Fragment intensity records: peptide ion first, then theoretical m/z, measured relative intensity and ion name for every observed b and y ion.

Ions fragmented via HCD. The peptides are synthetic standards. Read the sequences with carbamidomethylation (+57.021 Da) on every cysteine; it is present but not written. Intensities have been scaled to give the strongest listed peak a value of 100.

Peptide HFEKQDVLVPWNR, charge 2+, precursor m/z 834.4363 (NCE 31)
175.119 9 y1+
285.135 64 b2+
289.162 3 y2+
414.177 14 b3+
475.241 3 y3+
499.259 1 b8++
542.272 10 b4+
572.294 100 y4+
627.851 4 y10++
670.331 4 b5+
671.362 18 y5+
692.373 2 y11++
747.380 2 b12++
765.907 8 y12++
784.446 19 y6+
785.358 8 b6+
883.515 22 y7+
997.510 11 b8+
998.542 29 y8+
1096.579 34 b9+
1126.600 27 y9+
1254.695 24 y10+
1383.738 36 y11+
1530.806 9 y12+

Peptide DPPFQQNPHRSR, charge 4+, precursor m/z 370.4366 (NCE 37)
175.119 92 y1+
213.087 21 b2+
262.151 32 y2+
278.159 22 y4++
310.140 24 b3+
326.686 100 y5++
383.707 26 y6++
447.736 17 y7++
457.208 8 b4+
511.766 24 y8++
555.311 10 y4+
585.300 41 y9++
652.364 13 y5+

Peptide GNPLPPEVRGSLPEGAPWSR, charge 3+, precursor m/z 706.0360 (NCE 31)
172.072 7 b2+
175.119 3 y1+
269.124 16 b3+
382.208 5 b4+
450.222 2 y8++
545.283 2 y4+
656.841 1 y12++
673.342 4 y6+
706.376 49 y13++
786.412 1 b16++
819.423 11 y15++
867.950 100 y16++
899.437 3 y8+
924.492 4 y17++
971.495 2 b19++
973.018 7 y18++